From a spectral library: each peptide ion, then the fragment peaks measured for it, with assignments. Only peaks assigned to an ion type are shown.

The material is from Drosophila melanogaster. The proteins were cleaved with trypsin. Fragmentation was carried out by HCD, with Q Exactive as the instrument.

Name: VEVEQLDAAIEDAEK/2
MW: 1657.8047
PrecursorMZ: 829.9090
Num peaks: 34
101.071 95 Imm-Q
102.055 99 Imm-E
129.102 99 y1-H2O
130.087 53 y1-NH3
147.113 104 y1
157.133 86 AI-CO internal
185.128 160 AI internal
201.123 490 a2
229.118 999 b2
240.098 90 EQ-H2O internal
258.108 164 EQ internal
258.145 48 y2-H2O
276.156 46 y2
300.156 49 LDA internal
328.187 160 b3
340.150 76 EVE-H2O internal
347.192 107 y3
357.177 200 VEQ internal
358.159 91 EVE internal
371.193 84 EQL internal
457.230 57 b4
462.220 148 y4
470.259 61 VEQL internal
486.221 58 EVEQ internal
591.262 207 y5
704.347 152 y6
775.382 150 y7
846.421 164 y8
961.447 286 y9
1074.530 215 y10
1185.568 115 y11-NH3
1202.587 76 y11
1331.635 82 y12
1430.707 49 y13
Reliability: firm

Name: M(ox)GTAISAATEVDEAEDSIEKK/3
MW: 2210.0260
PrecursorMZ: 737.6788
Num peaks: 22
102.055 694 Imm-E
129.102 999 y1-H2O
130.086 280 y1-NH3
141.066 310 b2-CH4SO
147.113 508 y1
205.064 796 b2
230.113 179 GTA internal
275.208 236 y2
288.101 287 b3-H2O
306.111 245 b3
313.150 141 b4-CH4SO
359.137 154 b4-H2O
377.147 169 b4
386.239 152 y3-H2O
404.250 172 y3
604.364 254 y5
782.370 130 y14²⁺
848.437 188 y7
861.406 188 y16²⁺
919.469 360 y8
1262.607 298 y11
1391.651 155 y12
Reliability: good

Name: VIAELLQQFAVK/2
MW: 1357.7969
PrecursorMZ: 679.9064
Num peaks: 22
101.071 114 Imm-Q
102.055 259 Imm-E
120.081 587 Imm-F
129.102 479 y1-H2O
130.086 197 y1-NH3
147.113 308 y1
185.164 999 a2
213.159 483 b2
246.180 107 y2
284.195 158 b3
314.172 281 IAE internal
317.218 86 y3
413.235 93 b4
427.252 92 IAEL internal
464.285 158 y4
592.348 97 y5
703.380 82 y6-NH3
720.404 152 y6
833.490 224 y7
946.566 141 y8
1075.617 106 y9
1146.647 296 y10
Reliability: firm

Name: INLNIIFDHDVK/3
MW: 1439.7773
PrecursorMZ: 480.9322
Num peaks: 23
110.072 559 Imm-H
120.081 999 Imm-F
129.102 532 y1-H2O
130.086 192 y1-NH3
147.113 321 y1
199.180 457 II-CO internal
200.139 548 a2
211.108 192 b2-NH3
227.175 198 II internal
228.134 859 b2
246.180 156 y2
253.093 157 DH internal
341.216 134 b3
342.176 108 NLN internal
368.120 82 DHD internal
455.259 103 b4
498.264 159 y4
515.184 189 FDHD internal
613.292 108 y5
760.361 309 y6
873.445 260 y7
986.527 44 y8
1100.568 69 y9
Reliability: firm